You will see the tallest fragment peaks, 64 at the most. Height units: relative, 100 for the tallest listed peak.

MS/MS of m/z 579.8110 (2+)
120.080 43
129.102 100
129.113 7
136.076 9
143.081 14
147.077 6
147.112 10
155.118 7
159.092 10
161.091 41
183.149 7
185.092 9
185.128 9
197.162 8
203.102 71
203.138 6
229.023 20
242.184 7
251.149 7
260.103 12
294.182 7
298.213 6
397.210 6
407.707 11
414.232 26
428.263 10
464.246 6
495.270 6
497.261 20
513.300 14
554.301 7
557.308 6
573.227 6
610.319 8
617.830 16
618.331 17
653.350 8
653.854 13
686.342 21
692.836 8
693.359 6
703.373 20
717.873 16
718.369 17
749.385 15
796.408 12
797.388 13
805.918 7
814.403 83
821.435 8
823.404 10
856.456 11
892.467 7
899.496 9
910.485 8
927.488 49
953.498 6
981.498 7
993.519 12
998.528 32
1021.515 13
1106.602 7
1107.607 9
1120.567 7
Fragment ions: b6 814.403, b7 927.488, y2 161.091, b8 998.528, b5 686.342, y2-H2O 143.081, b6-NH3 797.388, b6++ 407.707, Imm-W 159.092, b3 428.263, a7 899.496, b2 242.184, b8-NH3 981.498, b4 557.308, internal-WEEQ 573.227, b7++ 464.246
Possible peptides:
* KLWEEQLAAA [high]
Formula: C53H83N13O16; Error: -0.5 ppm; Explained intensity: 32%; Backbone bonds with an ion: 7 of 9; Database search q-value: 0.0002; Neutral mass: 1157.607 Da; Order not fixed by the main ion series: K1-L2

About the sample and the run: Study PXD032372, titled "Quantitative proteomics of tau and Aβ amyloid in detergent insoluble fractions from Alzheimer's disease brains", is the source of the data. Sampled organism(s): Homo sapiens. The sample: material: frontal cortex; clinical group: Alzheimer's disease. Digestion of the proteins employed Lys-N. Setup: Orbitrap Eclipse, HCD.